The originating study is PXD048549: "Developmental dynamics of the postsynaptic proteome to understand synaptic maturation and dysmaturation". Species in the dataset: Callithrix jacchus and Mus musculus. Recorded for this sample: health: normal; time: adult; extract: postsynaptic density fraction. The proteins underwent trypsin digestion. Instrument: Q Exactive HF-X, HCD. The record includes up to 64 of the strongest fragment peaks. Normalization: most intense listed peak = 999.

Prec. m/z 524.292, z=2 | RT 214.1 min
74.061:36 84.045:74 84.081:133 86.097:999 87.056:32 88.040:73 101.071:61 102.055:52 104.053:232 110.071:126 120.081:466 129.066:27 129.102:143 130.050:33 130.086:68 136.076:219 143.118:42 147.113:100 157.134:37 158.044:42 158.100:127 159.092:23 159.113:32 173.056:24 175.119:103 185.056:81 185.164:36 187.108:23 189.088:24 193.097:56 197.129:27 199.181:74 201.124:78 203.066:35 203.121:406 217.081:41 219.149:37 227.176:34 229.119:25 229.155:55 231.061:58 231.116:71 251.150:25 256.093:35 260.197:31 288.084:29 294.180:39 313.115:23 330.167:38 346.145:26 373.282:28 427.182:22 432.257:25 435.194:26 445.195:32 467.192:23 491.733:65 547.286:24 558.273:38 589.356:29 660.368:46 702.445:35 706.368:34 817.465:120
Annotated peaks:
m/z 84.045: imm. E-H2O
m/z 84.081: imm. K-NH3
m/z 86.097: imm. L/I
m/z 88.040: imm. D
m/z 102.055: imm. E
m/z 104.053: imm. M
m/z 129.102: y1-H2O
m/z 130.086: y1-NH3
m/z 147.113: y1
m/z 189.088: internal SE-CO
m/z 199.181: internal LL-CO
m/z 201.124: internal LS
m/z 203.121: a2
m/z 217.081: internal SE
m/z 227.176: internal LL
m/z 229.119: internal DL
m/z 231.116: b2
m/z 260.197: y2
m/z 330.167: internal LSE
m/z 346.145: b3
m/z 373.282: y3
m/z 445.195: internal DLSE
m/z 589.356: y5
m/z 702.445: y6
m/z 817.465: y7
Candidates:
1) MVDLSELLK | near certain, 99%
Mods: none | Molecular formula: C46H82N10O15S | Calculated monoisotopic mass: 1046.5682 Da | Matched intensity: 56% | Backbone bonds with an ion: 6 of 8 | Observed mass: 1046.569 Da | Stretches of unproven order: M1-V2, S5-E6